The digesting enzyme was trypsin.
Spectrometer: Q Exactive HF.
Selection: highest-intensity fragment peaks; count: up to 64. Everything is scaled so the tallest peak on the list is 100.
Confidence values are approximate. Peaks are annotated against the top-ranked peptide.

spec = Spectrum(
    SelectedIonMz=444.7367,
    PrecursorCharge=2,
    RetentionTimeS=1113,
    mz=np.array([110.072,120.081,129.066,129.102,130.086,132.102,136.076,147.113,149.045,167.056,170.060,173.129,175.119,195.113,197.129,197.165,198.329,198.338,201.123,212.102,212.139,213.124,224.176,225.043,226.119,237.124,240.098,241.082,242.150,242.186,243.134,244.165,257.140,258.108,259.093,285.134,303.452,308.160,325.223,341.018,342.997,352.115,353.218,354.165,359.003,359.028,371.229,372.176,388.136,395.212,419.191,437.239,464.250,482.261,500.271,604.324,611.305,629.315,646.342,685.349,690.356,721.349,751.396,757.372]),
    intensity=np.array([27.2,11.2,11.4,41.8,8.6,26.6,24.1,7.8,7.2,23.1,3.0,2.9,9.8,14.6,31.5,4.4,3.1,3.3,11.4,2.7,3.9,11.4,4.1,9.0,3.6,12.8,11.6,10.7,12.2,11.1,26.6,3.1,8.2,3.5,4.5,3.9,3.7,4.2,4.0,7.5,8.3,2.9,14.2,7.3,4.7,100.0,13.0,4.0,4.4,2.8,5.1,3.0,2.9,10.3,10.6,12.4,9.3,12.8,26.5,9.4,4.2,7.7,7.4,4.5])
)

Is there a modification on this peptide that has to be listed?
No, none to report.

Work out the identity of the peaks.
132.102 y1, 243.134 y2-NH3, 353.218 b3-H2O, 371.229 b3, 629.315 b5, 242.150 y2-H2O, 242.186 b2, 500.271 b4, 482.261 b4-H2O, 611.305 b5-H2O, 757.372 b6, 388.136 EEE internal, 224.176 b2-H2O, 372.176 y3-NH3

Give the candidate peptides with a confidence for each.
KLEEEQI
Assignment confidence: confident

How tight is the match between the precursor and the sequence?
The calculated m/z is 444.7373, so the error is -1.3 ppm.

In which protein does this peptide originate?
Myosin-9 (MYH9, P35579), residues 975 to 981.

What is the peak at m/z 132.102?
It is y1 at m/z 132.102: the last residue (I), charge 1+.

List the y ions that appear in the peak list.
y1.